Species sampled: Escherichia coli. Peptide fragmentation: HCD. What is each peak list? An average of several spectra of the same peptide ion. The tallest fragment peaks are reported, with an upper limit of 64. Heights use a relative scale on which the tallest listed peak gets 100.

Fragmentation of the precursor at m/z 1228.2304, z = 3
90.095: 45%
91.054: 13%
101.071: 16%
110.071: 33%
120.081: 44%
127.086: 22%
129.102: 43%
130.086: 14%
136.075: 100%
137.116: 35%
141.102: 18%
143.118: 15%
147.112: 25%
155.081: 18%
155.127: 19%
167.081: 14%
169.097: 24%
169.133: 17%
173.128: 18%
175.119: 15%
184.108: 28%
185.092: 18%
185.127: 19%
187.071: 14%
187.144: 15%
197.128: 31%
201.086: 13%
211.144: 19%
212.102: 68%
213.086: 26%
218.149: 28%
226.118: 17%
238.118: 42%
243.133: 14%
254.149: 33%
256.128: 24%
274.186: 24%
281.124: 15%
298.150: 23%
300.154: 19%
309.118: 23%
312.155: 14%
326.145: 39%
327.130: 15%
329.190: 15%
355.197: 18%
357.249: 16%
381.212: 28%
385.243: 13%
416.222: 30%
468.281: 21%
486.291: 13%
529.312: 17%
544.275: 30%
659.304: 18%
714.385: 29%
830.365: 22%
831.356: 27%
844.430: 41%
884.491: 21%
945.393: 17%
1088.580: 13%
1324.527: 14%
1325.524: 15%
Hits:
1) LTGITLSTEAATDTGGTN(deam)PASIEGVYTDN(deam)GNDYYAK 75%
2) LTGITLSTEAATDTGGTN(deam)PASIEGVYTDNGN(deam)DYYAK 10%
3) something else 15%
The fragments leave the site open.
From protein: Flagellin (fliC, P04949)
Position in protein: 200-235
Protein's organism: Escherichia coli
Fragment assignments, taking the likeliest candidate:
* 129.102 = y1-H2O
* 130.086 = y1-NH3
* 136.075 = imm(Y)
* 147.112 = y1
* 187.144 = a2
* 197.128 = b2-H2O
* 218.149 = y2
* 238.118 = int. PAS-H2O
* 254.149 = b3-H2O
* 256.128 = int. PAS
* 300.154 = int. IEG
* 357.249 = a4
* 381.212 = y3
* 385.243 = b4
* 468.281 = b5-H2O
* 486.291 = b5
* 544.275 = y4
* 659.304 = y5
* 830.365 = y7
* 945.393 = y8
* 1324.527 = y11
* 1325.524 = y11 M+1